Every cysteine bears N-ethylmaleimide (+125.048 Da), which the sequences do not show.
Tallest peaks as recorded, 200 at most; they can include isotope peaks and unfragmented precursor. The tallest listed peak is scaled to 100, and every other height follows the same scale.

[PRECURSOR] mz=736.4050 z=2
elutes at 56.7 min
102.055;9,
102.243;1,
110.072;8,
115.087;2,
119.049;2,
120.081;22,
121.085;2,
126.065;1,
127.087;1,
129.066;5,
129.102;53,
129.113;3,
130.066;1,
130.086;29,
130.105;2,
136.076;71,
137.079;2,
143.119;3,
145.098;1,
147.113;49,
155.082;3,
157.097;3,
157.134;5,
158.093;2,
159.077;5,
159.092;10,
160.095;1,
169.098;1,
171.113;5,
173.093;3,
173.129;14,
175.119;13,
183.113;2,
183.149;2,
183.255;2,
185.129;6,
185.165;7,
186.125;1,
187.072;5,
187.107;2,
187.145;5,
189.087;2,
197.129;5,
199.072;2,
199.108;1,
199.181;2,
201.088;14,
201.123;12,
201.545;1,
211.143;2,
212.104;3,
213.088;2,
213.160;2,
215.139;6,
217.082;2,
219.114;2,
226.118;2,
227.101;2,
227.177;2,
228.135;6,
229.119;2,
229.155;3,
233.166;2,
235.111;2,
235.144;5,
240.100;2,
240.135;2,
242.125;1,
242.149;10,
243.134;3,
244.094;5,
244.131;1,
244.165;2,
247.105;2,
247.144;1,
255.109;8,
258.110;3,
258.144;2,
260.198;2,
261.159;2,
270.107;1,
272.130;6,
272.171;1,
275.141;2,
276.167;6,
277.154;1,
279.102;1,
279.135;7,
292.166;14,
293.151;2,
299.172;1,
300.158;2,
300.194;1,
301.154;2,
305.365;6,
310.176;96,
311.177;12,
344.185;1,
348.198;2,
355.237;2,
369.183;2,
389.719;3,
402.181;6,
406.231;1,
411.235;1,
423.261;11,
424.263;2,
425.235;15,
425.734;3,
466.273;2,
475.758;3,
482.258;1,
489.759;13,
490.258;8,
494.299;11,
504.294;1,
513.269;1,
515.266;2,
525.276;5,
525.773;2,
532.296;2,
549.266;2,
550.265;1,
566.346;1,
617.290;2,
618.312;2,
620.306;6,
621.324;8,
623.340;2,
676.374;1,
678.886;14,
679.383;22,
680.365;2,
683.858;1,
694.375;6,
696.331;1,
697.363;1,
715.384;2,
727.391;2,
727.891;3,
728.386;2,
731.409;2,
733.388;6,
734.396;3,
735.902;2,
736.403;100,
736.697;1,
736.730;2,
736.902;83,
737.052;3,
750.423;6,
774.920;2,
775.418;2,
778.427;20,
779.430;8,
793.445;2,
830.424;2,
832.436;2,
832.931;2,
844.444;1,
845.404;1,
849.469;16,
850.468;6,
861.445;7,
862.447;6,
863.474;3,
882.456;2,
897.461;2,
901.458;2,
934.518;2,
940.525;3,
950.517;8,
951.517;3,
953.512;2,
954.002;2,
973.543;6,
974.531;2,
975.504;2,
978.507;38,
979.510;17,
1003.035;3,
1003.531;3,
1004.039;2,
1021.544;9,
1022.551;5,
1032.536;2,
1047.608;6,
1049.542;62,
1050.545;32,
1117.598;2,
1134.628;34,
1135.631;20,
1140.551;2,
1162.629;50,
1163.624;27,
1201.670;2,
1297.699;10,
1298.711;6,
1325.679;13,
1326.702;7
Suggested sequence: DRFLFVAEAIYK (prob. 0.99)
PTMs: none | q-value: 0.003 | Measured neutral mass: 1470.795 Da | Residues the ladder does not order: F3-L4
Annotated peaks:
E immonium 102.055
F immonium 120.081
F immonium iso1 121.085
y1-H2O 129.102
R immonium 129.113
y1-NH3 130.086
Y immonium 136.076
Y immonium iso1 137.079
internal VA-CO 143.119
y1 147.113
internal AI-CO 157.134
internal VA 171.113
internal AE-CO 173.093
internal AI 185.129
internal AE 201.088
internal FL-CO 233.166
internal FV 247.144
b2-NH3 255.109
internal FL 261.159
b2 272.130
internal IY 277.154
y2-H2O 292.166
y2-NH3 293.151
internal VAE 300.158
y2 310.176
y2 iso1 311.177
b6^2 389.719
b3-NH3 402.181
y3-NH3 406.231
y3 423.261
y3 iso1 424.263
b7^2 425.235
b7^2 iso1 425.734
b8^2 489.759
b8^2 iso1 490.258
y4 494.299
a4 504.294
b4-NH3 515.266
b9^2 525.276
b9^2 iso1 525.773
b4 532.296
y5 623.340
y6-H2O 676.374
y11^2 678.886
y11^2 iso1 679.383
y6 694.375
parent-H2O^2 727.391
parent-NH3^2 727.891
parent^2 736.403
parent^2 iso1 736.902
b6 778.427
b6 iso1 779.430
y7 793.445
b7-NH3 832.436
b7 849.469
b7 iso1 850.468
y8 940.525
b8 978.507
b8 iso1 979.510
a9 1021.544
a9 iso1 1022.551
b9 1049.542
b9 iso1 1050.545
a10 1134.628
a10 iso1 1135.631
b10 1162.629
b10 iso1 1163.624
a11 1297.699
a11 iso1 1298.711
b11 1325.679

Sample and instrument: Peptides were generated by digestion with trypsin. Measured on Q Exactive HF (HCD).